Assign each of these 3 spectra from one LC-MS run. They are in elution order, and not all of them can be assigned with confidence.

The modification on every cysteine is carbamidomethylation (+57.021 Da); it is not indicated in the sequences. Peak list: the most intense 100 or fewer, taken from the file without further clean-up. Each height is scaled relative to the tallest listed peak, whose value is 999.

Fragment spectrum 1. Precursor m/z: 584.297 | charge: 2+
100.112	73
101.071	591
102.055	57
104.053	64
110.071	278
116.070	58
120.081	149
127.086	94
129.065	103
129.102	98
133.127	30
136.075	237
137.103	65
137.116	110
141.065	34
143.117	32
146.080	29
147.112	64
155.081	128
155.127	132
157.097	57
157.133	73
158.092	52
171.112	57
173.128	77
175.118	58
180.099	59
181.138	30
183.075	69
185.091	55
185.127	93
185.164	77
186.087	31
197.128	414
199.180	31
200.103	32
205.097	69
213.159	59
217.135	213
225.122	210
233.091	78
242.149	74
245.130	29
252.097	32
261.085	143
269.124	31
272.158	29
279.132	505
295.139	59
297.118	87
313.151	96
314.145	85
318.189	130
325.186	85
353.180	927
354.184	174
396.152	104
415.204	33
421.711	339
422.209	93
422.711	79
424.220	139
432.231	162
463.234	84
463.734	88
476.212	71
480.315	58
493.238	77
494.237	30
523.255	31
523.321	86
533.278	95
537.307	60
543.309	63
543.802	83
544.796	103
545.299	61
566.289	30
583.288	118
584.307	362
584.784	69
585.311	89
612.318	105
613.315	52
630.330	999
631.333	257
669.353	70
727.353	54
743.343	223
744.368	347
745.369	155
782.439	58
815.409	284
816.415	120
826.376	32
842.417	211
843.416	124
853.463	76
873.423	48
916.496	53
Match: [Acetyl]-RGPANPTNTPT - low
Fragment assignments: 102.055 -> y(1)-H2O

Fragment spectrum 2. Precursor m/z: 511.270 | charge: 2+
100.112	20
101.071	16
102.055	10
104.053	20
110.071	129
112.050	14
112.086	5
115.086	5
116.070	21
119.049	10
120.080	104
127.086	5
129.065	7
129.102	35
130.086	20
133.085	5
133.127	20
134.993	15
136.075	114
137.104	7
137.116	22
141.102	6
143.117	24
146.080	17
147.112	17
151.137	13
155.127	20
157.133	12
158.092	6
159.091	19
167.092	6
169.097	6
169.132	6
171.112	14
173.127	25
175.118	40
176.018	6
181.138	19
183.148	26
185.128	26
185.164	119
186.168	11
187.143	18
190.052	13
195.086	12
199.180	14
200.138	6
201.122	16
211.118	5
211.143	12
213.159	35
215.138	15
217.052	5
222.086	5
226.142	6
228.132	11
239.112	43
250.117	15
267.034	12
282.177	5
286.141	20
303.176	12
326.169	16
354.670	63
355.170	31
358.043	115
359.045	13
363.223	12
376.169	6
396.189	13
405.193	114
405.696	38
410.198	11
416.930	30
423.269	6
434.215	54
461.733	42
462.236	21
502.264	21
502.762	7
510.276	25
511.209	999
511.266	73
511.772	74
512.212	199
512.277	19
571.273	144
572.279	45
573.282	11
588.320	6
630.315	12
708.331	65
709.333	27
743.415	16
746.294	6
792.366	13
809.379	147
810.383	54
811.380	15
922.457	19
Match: VITHHMQR - high
Theoretical neutral mass: 1020.5287 Da
Bonds covered: 7 of 7
Protein match: Actin-related protein 3 (ACTR3, P61158)
Fragment assignments: 101.071 -> imm. Q; 104.053 -> imm. M; 110.071 -> imm. H; 112.086 -> imm. R-NH3; 158.092 -> y(1)-NH3; 175.118 -> y(1); 185.164 -> a(2); 186.168 -> a(2) M+1; 187.143 -> int. IT-CO; 211.118 -> int. TH-CO; 213.159 -> b(2); 215.138 -> int. IT; 239.112 -> int. TH; 286.141 -> y(4) 2+; 303.176 -> y(2); 354.670 -> y(5) 2+; 355.170 -> y(5) 2+ M+1; 376.169 -> int. THH; 396.189 -> y(6)-H2O 2+; 405.193 -> y(6) 2+; 405.696 -> y(6) 2+ M+1; 434.215 -> y(3); 461.733 -> y(7) 2+; 462.236 -> y(7) 2+ M+1; 502.264 -> parent-H2O 2+; 502.762 -> parent-H2O 2+ M+1; 511.266 -> parent 2+; 511.772 -> parent 2+ M+1; 512.277 -> parent 2+ M+2; 571.273 -> y(4); 572.279 -> y(4) M+1; 573.282 -> y(4) M+2; 588.320 -> b(5); 708.331 -> y(5); 709.333 -> y(5) M+1; 809.379 -> y(6); 810.383 -> y(6) M+1; 811.380 -> y(6) M+2; 922.457 -> y(7)

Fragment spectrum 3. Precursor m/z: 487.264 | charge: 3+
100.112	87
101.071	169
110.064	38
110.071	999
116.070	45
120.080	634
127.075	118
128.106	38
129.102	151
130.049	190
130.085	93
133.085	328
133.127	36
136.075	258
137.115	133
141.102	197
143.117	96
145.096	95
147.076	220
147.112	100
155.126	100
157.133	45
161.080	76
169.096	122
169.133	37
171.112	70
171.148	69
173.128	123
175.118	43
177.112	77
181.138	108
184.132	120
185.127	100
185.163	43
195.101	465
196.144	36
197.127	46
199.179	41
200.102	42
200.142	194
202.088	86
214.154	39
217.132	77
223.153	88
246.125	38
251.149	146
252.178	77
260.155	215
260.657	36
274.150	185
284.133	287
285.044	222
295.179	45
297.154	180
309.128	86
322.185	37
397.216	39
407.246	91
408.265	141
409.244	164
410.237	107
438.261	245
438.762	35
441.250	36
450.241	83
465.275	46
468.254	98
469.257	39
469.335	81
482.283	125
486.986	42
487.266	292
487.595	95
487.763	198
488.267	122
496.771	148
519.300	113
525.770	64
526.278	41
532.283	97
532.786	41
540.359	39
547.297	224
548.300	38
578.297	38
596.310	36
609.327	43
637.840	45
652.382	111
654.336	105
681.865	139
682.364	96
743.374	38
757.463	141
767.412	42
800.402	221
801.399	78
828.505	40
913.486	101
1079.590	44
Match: PAQLHIGFQALHQ - high
Theoretical neutral mass: 1458.7732 Da
Bonds covered: 12 of 12
Protein match: Ubiquitin-like modifier-activating enzyme 1 (UBA1, P22314)
Fragment assignments: 101.071 -> imm. Q; 110.071 -> imm. H; 120.080 -> imm. F; 130.049 -> y(1)-NH3; 141.102 -> a(2); 147.076 -> y(1); 169.096 -> b(2); 274.150 -> b(5) 2+; 284.133 -> y(2); 297.154 -> b(3); 322.185 -> b(6)-NH3 2+; 397.216 -> y(3); 410.237 -> b(4); 450.241 -> y(4)-H2O; 468.254 -> y(4); 469.257 -> y(4) M+1; 496.771 -> b(9) 2+; 519.300 -> a(5); 525.770 -> y(9) 2+; 532.283 -> b(10) 2+; 532.786 -> b(10) 2+ M+1; 547.297 -> b(5); 548.300 -> b(5) M+1; 596.310 -> y(5); 637.840 -> y(11)-NH3 2+; 681.865 -> y(12) 2+; 682.364 -> y(12) 2+ M+1; 743.374 -> y(6); 800.402 -> y(7); 801.399 -> y(7) M+1; 913.486 -> y(8)

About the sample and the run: Species sampled: Homo sapiens. MS2 fragmentation method: HCD.